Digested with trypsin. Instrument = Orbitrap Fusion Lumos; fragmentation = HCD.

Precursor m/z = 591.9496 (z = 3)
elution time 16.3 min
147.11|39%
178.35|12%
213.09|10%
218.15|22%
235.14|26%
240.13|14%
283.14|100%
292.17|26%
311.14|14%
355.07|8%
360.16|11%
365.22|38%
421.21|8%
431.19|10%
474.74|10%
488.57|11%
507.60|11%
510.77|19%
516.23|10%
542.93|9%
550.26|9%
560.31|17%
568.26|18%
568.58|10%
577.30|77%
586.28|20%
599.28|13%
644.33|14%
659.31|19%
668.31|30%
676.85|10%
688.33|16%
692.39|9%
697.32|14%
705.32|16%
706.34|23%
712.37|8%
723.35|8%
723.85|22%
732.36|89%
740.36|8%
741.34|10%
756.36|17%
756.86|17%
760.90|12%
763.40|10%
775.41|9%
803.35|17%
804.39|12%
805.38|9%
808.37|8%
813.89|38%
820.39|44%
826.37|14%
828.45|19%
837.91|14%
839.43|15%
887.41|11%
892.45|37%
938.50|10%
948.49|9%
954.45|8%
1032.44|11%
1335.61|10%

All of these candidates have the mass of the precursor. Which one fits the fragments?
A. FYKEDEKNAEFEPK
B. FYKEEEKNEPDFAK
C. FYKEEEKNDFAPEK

Answer: B, FYKEEEKNEPDFAK.

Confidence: 0.99
Ion assignments:
* 283.14 = a2
* 732.36 = y12(2+)
* 577.30 = y5
* 820.39 = y7
* 147.11 = y1
* 365.22 = y3
* 813.89 = y13(2+)
* 668.31 = y11(2+)
* 292.17 = int. YK
* 706.34 = y6
* 723.85 = y12-NH3(2+)
* 218.15 = y2
* 586.28 = precursor-NH3(3+)
* 659.31 = y11-H2O(2+)
* 803.35 = y7-NH3
* 705.32 = b11(2+)
* 688.33 = y6-H2O
* 697.32 = b5
* 311.14 = b2
* 826.37 = b6
* 599.28 = b9(2+)
* 360.16 = int. PDF
* 488.57 = y12(3+)
* 474.74 = y8(2+)
* 213.09 = int. PD
* 516.23 = int. KEEE
* 1335.61 = y11
* 431.19 = int. PDFA
* 542.93 = y13(3+)
* 948.49 = y8
* 723.35 = y12-H2O(2+)
* 421.21 = int. YKE
* 954.45 = b7